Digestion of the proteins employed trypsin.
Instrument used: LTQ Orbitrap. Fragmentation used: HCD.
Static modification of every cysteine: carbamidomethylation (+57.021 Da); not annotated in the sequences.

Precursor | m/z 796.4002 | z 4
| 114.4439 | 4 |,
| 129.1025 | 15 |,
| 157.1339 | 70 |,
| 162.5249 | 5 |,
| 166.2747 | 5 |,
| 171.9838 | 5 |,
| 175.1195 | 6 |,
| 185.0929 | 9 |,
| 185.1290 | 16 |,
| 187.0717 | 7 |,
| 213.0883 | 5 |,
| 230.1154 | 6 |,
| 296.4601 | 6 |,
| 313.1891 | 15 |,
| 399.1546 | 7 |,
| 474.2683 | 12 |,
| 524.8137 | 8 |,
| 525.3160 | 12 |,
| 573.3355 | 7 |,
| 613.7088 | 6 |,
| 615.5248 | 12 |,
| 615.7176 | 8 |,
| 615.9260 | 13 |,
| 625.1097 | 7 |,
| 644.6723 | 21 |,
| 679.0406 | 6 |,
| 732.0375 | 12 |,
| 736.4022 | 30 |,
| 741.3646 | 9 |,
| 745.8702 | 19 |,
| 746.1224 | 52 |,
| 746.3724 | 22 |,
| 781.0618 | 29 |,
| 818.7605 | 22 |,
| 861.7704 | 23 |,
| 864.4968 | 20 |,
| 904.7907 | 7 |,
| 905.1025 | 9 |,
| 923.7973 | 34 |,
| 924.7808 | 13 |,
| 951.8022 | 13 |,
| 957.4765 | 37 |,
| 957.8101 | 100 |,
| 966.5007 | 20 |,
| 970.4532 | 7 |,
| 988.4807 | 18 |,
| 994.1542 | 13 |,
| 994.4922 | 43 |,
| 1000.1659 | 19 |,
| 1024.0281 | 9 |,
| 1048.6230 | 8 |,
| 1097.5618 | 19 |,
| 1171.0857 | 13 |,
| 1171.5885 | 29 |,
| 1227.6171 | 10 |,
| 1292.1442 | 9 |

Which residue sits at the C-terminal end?
It is arginine (R).

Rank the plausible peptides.
AIQTGEELFFDYRYSQADALKYVGIER - 0.99

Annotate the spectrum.
a2 at 157.13; y1 at 175.12; b2 at 185.13; internal-GE at 187.07; internal-QT at 230.12; b3 at 313.19; y4 at 474.27; y9^2+ at 524.81; y5 at 573.34; y16^3+ at 644.67; y18^3+ at 732.04; y6 at 736.40; y19^3+ at 781.06; y20^3+ at 818.76; y21^3+ at 861.77; y7 at 864.50; y22^3+ at 904.79; y23^3+ at 923.80; y24^3+ at 957.48; y24^3+ isotope at 957.81; y16^2+ at 966.50; y25^3+ at 1000.17; y17^2+ at 1024.03; y9 at 1048.62; y18^2+ at 1097.56; y19^2+ at 1171.09; y19^2+ isotope at 1171.59; y20^2+ at 1227.62; y21^2+ at 1292.14